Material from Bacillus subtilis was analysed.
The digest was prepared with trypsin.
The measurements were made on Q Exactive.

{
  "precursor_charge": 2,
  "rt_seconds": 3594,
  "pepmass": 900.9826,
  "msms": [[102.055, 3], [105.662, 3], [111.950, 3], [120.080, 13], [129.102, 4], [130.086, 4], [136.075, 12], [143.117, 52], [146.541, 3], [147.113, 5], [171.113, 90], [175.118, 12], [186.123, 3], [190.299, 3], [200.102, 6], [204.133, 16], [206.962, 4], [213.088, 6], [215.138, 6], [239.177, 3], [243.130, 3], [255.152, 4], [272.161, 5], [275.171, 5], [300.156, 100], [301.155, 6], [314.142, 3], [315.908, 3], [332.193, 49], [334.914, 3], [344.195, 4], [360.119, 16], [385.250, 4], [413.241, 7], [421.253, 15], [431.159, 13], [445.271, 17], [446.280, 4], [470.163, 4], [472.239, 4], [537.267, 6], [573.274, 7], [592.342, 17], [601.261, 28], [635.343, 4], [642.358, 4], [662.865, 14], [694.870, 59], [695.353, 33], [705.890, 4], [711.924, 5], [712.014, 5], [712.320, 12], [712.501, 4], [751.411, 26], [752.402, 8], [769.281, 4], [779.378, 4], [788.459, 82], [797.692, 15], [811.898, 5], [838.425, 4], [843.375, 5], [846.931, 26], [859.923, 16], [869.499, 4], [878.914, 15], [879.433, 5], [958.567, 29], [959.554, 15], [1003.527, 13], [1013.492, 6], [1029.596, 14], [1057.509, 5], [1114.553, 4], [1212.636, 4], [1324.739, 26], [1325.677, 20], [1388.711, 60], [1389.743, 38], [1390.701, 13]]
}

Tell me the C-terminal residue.
Lysine [K].

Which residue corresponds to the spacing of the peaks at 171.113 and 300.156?
Here the gap is 129.043, a match for glutamate (E) with its residue mass of 129.043.

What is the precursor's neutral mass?
It comes to 1799.951 Da, via (m/z − 1.00728) × 2.

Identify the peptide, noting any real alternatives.
GIELPDM[+15.9949]AGLPVFIGAGK [confident]

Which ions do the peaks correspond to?
102.055 [imm(E)] | 120.080 [imm(F)] | 129.102 [y(1)-H2O] | 130.086 [y(1)-NH3] | 143.117 [a(2)] | 147.113 [y(1)] | 171.113 [b(2)] | 186.123 [y(2)-H2O] | 204.133 [y(2)] | 213.088 [internal PD] | 272.161 [a(3)] | 275.171 [y(3)] | 300.156 [b(3)] | 332.193 [y(4)] | 344.195 [internal PVF] | 360.119 [internal PDM[+15.9949]] | 413.241 [b(4)] | 431.159 [internal PDM[+15.9949]A] | 445.271 [y(5)] | 592.342 [y(6)] | 601.261 [internal PDM[+15.9949]AGL] | 662.865 [y(14)-CH4SO 2+] | 694.870 [y(14) 2+] | 751.411 [y(15) 2+] | 788.459 [y(8)] | 958.567 [y(10)] | 1013.492 [b(10)] | 1029.596 [y(11)] | 1388.711 [y(14)]

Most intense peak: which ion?
The peak at m/z 300.156 is b(3): the first 3 residues (GIE), charge 1+.

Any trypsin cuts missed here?
Zero.

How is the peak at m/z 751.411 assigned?
m/z 751.411 is labelled y(15) 2+, which refers to the last 15 residues (LPDMAGLPVFIGAGK), charge 2+.

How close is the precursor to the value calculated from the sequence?
The computed m/z is 900.9819; the error is therefore +0.8 ppm.